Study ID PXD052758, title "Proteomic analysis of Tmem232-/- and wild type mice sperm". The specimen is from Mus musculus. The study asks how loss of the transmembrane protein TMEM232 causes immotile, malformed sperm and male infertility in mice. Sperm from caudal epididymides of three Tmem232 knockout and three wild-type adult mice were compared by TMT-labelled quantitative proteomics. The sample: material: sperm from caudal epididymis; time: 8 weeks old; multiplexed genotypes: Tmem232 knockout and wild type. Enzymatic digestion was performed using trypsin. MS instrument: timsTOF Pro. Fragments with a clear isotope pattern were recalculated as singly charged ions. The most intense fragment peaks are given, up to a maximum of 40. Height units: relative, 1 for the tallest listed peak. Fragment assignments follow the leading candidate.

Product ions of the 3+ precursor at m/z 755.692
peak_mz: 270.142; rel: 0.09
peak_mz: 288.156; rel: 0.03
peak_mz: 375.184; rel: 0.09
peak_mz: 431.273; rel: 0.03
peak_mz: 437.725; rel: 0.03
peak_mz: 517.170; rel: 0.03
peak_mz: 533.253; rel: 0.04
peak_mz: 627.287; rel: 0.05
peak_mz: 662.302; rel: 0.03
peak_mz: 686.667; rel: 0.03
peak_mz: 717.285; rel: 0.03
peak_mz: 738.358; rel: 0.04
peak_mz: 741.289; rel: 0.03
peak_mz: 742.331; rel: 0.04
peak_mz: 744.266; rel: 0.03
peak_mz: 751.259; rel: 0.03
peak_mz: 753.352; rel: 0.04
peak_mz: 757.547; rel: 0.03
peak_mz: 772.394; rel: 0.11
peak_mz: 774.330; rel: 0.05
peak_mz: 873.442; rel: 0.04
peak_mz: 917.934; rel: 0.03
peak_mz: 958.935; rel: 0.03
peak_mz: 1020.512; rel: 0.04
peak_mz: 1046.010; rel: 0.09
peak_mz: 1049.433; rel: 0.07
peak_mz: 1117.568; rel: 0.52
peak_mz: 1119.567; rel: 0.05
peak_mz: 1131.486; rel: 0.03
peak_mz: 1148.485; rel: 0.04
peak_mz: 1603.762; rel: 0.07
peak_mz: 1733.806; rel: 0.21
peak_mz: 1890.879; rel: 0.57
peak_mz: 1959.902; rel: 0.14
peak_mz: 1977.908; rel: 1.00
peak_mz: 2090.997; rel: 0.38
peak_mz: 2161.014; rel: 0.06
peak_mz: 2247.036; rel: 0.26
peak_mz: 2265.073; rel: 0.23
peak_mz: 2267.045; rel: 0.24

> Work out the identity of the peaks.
[(431.27, "y3 +QKR"), (772.39, "y6 +PDE"), (873.44, "y7 +T"), (1020.51, "y8 +F"), (1117.57, "y9 +P"), (1603.76, "y13"), (1890.88, "y16 +GTE"), (1977.91, "y17 +S"), (2091.00, "y18 +I"), (1046.01, "y18^2"), (288.16, "b3 +SSI"), (375.18, "b4 +S"), (533.25, "b6 +GT"), (662.30, "b7 +E"), (1049.43, "b10 +EEE"), (1148.49, "b11 +V"), (1959.90, "y17-18"), (2161.01, "y19-17"), (270.14, "b3-18")]

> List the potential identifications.
1. SSISGTEEEEVPFTPDEQKR, secure, 99%